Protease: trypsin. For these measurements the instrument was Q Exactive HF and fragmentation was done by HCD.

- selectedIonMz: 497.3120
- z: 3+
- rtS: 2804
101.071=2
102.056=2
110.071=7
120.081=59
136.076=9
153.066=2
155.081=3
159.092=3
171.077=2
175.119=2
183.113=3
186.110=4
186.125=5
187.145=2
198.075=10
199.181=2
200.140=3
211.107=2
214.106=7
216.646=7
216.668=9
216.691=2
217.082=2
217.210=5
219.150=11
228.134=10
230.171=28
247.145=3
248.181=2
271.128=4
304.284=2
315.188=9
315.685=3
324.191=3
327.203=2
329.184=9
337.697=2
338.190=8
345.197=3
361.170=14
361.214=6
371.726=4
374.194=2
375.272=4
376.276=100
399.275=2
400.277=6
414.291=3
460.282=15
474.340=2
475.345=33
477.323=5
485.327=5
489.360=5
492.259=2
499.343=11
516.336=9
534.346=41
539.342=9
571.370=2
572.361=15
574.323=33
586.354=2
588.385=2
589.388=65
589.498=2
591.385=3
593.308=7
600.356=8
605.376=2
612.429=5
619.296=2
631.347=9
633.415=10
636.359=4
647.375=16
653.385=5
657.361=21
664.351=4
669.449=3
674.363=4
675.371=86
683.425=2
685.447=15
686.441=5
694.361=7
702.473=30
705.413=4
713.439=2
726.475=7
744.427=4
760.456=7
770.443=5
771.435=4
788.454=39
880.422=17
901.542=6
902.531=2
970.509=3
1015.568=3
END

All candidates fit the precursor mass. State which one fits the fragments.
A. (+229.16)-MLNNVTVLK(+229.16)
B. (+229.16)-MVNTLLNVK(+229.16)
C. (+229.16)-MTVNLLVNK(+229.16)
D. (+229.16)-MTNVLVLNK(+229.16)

B, peptide (+229.16)-MVNTLLNVK(+229.16).

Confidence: 0.99
Matched peaks: 200.140 internal-LN-CO, 228.134 internal-LN, 230.171 whole tag, 327.203 internal-LNV, 329.184 internal-NTL, 361.214 b(1), 376.276 y(1), 460.282 b(2), 475.345 y(2), 572.361 y(3)-NH3, 574.323 b(3), 589.388 y(3), 647.375 a(4), 657.361 b(4)-H2O, 675.371 b(4), 685.447 y(4)-NH3, 702.473 y(4), 760.456 a(5), 770.443 b(5)-H2O, 771.435 b(5)-NH3, 788.454 b(5), 901.542 b(6)